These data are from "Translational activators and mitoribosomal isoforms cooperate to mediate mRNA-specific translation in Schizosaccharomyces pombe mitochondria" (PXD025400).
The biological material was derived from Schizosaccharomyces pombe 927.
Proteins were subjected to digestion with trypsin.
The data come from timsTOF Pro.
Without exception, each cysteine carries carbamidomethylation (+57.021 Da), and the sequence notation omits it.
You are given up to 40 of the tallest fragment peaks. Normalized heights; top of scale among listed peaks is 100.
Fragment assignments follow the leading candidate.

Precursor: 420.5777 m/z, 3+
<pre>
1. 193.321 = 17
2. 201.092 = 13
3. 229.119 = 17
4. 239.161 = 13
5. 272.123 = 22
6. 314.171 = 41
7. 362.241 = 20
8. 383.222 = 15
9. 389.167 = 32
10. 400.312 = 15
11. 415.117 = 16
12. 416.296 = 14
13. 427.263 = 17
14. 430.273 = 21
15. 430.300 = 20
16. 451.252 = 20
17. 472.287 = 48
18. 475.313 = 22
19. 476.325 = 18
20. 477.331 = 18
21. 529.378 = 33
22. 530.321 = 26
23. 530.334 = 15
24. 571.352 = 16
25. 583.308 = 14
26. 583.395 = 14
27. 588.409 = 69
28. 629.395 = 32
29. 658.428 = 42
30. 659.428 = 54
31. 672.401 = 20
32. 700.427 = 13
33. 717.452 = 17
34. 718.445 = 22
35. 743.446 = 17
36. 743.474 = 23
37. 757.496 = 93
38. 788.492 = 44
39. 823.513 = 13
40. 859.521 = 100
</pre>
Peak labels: y3 = 362.241, y5 = 588.409, y6 = 717.452, y7 = 788.492, y8 = 859.521, y8²⁺ = 430.273, y6-NH3 = 700.427, int. AAE = 272.123, int. AEL = 314.171
Match: ATDIAAELISKK
Certainty: 90%
Theoretical neutral mass: 1258.7133 Da
Intensity explained: 32%
Bond coverage: 5 of 11
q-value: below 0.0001
Observed mass: 1258.711 Da
Residues the ladder does not order: A1-I4, S10-K12